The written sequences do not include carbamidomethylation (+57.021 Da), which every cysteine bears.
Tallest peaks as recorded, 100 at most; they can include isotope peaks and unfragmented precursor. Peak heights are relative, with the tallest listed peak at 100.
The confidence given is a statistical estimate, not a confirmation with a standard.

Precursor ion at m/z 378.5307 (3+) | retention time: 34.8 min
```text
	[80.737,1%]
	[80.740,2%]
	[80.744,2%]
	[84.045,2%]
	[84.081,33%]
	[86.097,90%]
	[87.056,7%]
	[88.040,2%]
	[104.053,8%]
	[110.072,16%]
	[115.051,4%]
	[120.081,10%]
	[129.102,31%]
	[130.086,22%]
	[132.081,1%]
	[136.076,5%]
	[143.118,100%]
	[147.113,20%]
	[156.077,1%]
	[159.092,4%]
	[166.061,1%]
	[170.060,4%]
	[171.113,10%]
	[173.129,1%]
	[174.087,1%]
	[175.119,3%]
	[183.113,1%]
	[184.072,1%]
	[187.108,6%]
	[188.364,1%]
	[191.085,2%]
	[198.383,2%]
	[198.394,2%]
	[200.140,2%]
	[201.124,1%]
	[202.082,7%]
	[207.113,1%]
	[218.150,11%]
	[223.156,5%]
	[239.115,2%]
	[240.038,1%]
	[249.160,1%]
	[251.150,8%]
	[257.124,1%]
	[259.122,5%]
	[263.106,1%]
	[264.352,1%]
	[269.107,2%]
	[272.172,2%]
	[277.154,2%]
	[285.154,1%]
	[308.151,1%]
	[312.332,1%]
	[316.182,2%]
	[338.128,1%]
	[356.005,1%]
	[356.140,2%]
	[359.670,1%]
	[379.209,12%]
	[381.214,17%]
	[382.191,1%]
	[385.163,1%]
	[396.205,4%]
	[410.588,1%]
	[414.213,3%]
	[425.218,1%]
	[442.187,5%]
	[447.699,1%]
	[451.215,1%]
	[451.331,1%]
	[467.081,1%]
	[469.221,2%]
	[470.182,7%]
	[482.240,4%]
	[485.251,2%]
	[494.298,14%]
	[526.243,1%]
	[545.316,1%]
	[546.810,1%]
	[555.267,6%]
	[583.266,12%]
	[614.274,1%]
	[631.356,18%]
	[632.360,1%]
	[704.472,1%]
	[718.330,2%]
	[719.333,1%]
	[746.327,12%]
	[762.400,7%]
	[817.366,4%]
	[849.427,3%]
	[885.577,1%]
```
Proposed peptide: GLGGSMHLYAK (prob. 0.99)
Modifications: none; Formula: C50H80N14O14S; Error: +0.3 ppm; Bond coverage: 8 of 10; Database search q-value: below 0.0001; Observed mass: 1132.570 Da
Peak assignments: 84.08 [imm K-NH3], 86.10 [imm L/I], 87.06 [GG-CO internal], 104.05 [imm M], 110.07 [imm H], 115.05 [GG internal], 129.10 [y1-H2O], 130.09 [y1-NH3], 136.08 [imm Y], 143.12 [a2], 147.11 [y1], 171.11 [b2], 184.07 [GGS-H2O internal], 200.14 [a3], 201.12 [y2-NH3], 202.08 [GGS internal], 218.15 [y2], 223.16 [HL-CO internal], 249.16 [LY-CO internal], 251.15 [HL internal], 269.11 [MH internal], 277.15 [LY internal], 285.15 [b4], 316.18 [y5++], 338.13 [SMH-H2O internal], 356.14 [SMH internal], 381.21 [y3], 382.19 [MHL internal], 414.21 [HLY internal], 425.22 [y7++], 469.22 [SMHL internal], 482.24 [y9++], 485.25 [HLYA internal], 494.30 [y4], 631.36 [y5], 632.36 [y5 iso1], 762.40 [y6], 849.43 [y7]

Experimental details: This one is from Schistosoma mansoni. Conditions of this sample: material: esophageal fragment; time: adult, 45 days after mouse infection. Protease for the digest: trypsin.